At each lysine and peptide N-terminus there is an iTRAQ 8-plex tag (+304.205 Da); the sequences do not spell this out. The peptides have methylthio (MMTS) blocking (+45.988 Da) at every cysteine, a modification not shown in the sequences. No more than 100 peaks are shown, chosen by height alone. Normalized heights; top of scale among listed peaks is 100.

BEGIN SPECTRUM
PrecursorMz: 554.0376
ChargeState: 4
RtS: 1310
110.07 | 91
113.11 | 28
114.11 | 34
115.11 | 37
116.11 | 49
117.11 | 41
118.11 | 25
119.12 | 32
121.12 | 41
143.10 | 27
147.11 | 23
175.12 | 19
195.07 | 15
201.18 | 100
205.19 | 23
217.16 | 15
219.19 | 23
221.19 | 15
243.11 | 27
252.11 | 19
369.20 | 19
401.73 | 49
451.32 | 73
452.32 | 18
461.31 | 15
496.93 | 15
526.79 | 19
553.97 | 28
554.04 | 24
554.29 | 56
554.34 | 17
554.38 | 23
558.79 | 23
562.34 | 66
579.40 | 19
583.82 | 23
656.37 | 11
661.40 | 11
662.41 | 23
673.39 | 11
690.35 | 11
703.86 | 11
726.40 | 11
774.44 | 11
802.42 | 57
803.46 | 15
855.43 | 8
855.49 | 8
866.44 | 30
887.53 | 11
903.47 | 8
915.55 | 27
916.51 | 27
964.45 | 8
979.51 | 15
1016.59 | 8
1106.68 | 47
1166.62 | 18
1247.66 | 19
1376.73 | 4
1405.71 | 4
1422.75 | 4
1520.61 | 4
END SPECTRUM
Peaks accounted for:
* 451.32 = y1 +K
* 726.40 = y3 +M[Oxidation]Q
* 461.31 = b1 +R
* 369.20 = b3^2 +M[Oxidation]E
* 866.44 = b4 +E
* 979.51 = b5 +L
* 558.79 = b6^2 +H
* 562.34 = y2-17
* 662.41 = y3-64
* 673.39 = b3-64
* 1166.62 = b7-64
* 554.04 = parent^4
* 110.07 = Imm-H
* 113.11 = reporter ion
* 114.11 = reporter ion
* 115.11 = reporter ion
* 116.11 = reporter ion
* 117.11 = reporter ion
* 118.11 = reporter ion
* 119.12 = reporter ion
* 121.12 = reporter ion
* 452.32 = y1 iso1
Rank 1: RM[Oxidation]EELHNQEM[Oxidation]QK (near certain, 99%)
Bonds covered: 7 of 11
Protein match: Splicing factor, proline- and glutamine-rich (SFPQ, P23246)
Protein positions: 548-559
Organism: Homo sapiens
Precursor neutral mass: 2212.121 Da

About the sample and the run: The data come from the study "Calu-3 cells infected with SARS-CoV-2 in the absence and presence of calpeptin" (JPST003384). The specimen is from Homo sapiens. Recorded for this sample: strain: Calu-3; material: cells. Digestion enzyme: trypsin. Instrument: TripleTOF 5600.